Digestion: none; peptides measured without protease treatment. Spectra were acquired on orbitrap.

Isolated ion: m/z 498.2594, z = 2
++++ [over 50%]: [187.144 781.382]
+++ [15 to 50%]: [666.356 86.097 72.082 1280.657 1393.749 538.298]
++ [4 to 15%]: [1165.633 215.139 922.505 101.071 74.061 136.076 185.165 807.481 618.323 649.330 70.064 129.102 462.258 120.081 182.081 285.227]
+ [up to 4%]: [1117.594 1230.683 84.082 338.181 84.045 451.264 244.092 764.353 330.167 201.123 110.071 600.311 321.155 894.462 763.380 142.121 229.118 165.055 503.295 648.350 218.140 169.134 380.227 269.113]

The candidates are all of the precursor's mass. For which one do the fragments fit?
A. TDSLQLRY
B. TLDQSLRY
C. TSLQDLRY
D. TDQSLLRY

Option B. Matched b and y ion counts: 4 for A, 9 for B, 4 for C and 4 for D.

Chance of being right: 90%
Marked peaks: 74.061 -> a1, 84.045 -> imm Q-NH3, 86.097 -> imm L/I, 101.071 -> imm Q, 136.076 -> imm Y, 182.081 -> y1, 187.144 -> a2, 201.123 -> internal SL, 215.139 -> b2, 229.118 -> internal LD, 244.092 -> internal DQ, 321.155 -> y2-NH3, 330.167 -> b3, 338.181 -> y2, 451.264 -> y3, 538.298 -> y4, 648.350 -> y5-H2O, 649.330 -> y5-NH3, 666.356 -> y5, 763.380 -> y6-H2O, 764.353 -> y6-NH3, 781.382 -> y6, 894.462 -> y7